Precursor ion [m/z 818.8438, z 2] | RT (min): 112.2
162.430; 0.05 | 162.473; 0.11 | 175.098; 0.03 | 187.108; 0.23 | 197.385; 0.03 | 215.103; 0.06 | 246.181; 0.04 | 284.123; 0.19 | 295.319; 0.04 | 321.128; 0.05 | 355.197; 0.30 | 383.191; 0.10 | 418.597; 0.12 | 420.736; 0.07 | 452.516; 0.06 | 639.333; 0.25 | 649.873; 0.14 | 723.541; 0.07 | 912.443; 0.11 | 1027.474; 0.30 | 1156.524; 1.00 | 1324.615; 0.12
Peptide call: DVS[Phospho]VEDC[Carbamidomethyl]LYETVK - 0.99
Mods: phosphorylation on S3 and carbamidomethylation on C7 | Calculated mass: 1635.6739 Da | Explained intensity: 69% | Cleavages seen: 6 of 12 | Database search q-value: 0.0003 | Residues whose order the peaks leave open: D1-V2, S3-V4, C7-L8, Y9-T11, V12-K13
Matched peaks:
- a2, 187.108
- b2, 215.103
- y2, 246.181
- b3-98, 284.123
- b4-98, 383.191
- y5, 639.333
- y7, 912.443
- y8, 1027.474
- y9, 1156.524
- y11-98, 1324.615

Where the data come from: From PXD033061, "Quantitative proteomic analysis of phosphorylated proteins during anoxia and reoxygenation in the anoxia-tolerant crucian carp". The analysed material came from Carassius carassius. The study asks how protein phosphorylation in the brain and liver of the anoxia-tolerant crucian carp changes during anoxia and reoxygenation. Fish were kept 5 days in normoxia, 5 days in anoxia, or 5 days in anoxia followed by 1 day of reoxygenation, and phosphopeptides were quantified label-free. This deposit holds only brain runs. Sample conditions: material: brain; extract: phosphopeptides (TiO2 enrichment). The protease used was trypsin. Data acquired on Q Exactive.